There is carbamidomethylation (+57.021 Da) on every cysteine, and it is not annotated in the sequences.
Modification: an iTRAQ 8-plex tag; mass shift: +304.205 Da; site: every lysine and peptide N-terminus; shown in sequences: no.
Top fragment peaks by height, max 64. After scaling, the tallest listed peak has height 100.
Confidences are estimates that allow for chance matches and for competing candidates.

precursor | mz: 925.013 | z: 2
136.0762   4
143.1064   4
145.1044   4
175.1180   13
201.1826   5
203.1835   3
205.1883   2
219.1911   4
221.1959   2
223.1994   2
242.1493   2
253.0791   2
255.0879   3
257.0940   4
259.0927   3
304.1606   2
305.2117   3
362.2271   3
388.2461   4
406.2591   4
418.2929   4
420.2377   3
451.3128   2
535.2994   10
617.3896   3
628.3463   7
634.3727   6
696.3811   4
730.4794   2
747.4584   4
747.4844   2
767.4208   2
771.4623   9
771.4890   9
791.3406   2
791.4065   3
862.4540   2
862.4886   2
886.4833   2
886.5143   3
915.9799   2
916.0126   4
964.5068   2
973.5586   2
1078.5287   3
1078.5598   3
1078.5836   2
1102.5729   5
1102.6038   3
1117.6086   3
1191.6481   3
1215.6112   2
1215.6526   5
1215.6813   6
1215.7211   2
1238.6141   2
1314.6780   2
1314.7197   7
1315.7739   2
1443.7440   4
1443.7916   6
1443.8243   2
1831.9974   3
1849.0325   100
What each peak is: {"y(1) +R": 175.1180, "y(2) +E": 304.1606, "y(6)": 771.4623, "y(7) +D": 886.5143, "y(9) +SE": 1102.5729, "y(10) +L": 1215.6526, "y(11) +V": 1314.7197, "y(12) +E": 1443.7916, "b(1) +T": 406.2591, "b(2) +E": 535.2994, "b(3) +V": 634.3727, "b(4) +L": 747.4584, "b(7) +SED": 1078.5598, "b(8) +L": 1191.6481, "precursor-H2O²⁺": 916.0126, "cleaved tag": 305.2117}
Rank 1: TEVLSEDLLQIER
Chance of being right: 0.99
Lower-ranked matches: none found
Modifications: only the fixed ones
Monoisotopic mass: 1848.0147 Da
Cleavages seen: 9 of 12
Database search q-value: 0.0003
Protein: Rho GTPase activating protein 17 (ARHGAP17, A0ABI7YBR3)
Location: 22-34
Taxon: Felis catus
Precursor neutral mass: 1848.011 Da
Order not fixed by the main ion series: S5-E6, L9-I11

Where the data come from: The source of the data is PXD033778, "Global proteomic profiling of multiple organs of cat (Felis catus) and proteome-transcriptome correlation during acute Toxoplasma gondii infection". organism=Felis catus. Sample conditions: time: 7 days post-infection. For digestion, trypsin was used. Mass spectrometer: TripleTOF 5600.